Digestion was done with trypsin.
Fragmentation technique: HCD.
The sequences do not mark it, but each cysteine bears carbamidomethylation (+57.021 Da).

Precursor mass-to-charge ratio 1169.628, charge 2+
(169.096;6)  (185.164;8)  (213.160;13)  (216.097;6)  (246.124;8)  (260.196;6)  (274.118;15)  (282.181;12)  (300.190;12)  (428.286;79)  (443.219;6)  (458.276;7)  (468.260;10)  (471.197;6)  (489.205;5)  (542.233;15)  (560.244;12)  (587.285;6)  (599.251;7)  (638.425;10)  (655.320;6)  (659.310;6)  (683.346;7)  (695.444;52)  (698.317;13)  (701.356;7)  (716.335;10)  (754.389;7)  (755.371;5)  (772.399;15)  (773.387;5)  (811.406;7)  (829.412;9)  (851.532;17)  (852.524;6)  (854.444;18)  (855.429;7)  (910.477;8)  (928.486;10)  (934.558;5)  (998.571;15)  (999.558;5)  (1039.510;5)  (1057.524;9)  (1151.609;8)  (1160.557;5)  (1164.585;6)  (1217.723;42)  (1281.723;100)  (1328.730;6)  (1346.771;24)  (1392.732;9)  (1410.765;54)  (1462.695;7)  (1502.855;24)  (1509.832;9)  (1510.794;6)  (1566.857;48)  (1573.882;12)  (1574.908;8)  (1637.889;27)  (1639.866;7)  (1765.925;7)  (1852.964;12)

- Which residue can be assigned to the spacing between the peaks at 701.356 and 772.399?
  Delta = 71.043; match: alanine (A) (residue mass 71.037).

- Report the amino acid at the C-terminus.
  K = lysine.

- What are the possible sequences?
  IVSWSQAGVEPSVM(ox)GVGPIPAIK (prob. 0.99)

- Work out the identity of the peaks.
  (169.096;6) [int. PA]  (185.164;8) [a2]  (213.160;13) [b2]  (216.097;6) [int. SQ]  (246.124;8) [int. SW-CO]  (260.196;6) [y2]  (274.118;15) [int. SW]  (282.181;12) [b3-H2O]  (300.190;12) [b3]  (428.286;79) [y4]  (443.219;6) [unknown]  (458.276;7) [unknown]  (468.260;10) [b4-H2O]  (471.197;6) [unknown]  (489.205;5) [int. SWSQ]  (542.233;15) [unknown]  (560.244;12) [unknown]  (587.285;6) [int. PSVM(ox)GV]  (599.251;7) [unknown]  (638.425;10) [y6]  (655.320;6) [unknown]  (659.310;6) [unknown]  (683.346;7) [b6-H2O]  (695.444;52) [y7]  (698.317;13) [unknown]  (701.356;7) [b6]  (716.335;10) [unknown]  (754.389;7) [b7-H2O]  (755.371;5) [b7-NH3]  (772.399;15) [b7]  (773.387;5) [unknown]  (811.406;7) [b8-H2O]  (829.412;9) [b8]  (851.532;17) [y9]  (852.524;6) [unknown]  (854.444;18) [unknown]  (855.429;7) [unknown]  (910.477;8) [b9-H2O]  (928.486;10) [b9]  (934.558;5) [unknown]  (998.571;15) [y10]  (999.558;5) [unknown]  (1039.510;5) [b10-H2O]  (1057.524;9) [b10]  (1151.609;8) [unknown]  (1160.557;5) [unknown]  (1164.585;6) [unknown]  (1217.723;42) [y13-CH4SO]  (1281.723;100) [y13]  (1328.730;6) [unknown]  (1346.771;24) [y14-CH4SO]  (1392.732;9) [y14-H2O]  (1410.765;54) [y14]  (1462.695;7) [unknown]  (1502.855;24) [y16-CH4SO]  (1509.832;9) [y15]  (1510.794;6) [unknown]  (1566.857;48) [y16]  (1573.882;12) [y17-CH4SO]  (1574.908;8) [unknown]  (1637.889;27) [y17]  (1639.866;7) [unknown]  (1765.925;7) [y18]  (1852.964;12) [y19]

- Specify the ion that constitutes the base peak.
  At m/z 1281.723 the ion is y13, which denotes the last 13 residues (PSVMGVGPIPAIK), charge 1+.

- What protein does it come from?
  Acetyl-CoA acetyltransferase, cytosolic (Acat2, Q8CAY6), residues 280 to 302; the same sequence is also encoded elsewhere (other genes: 1).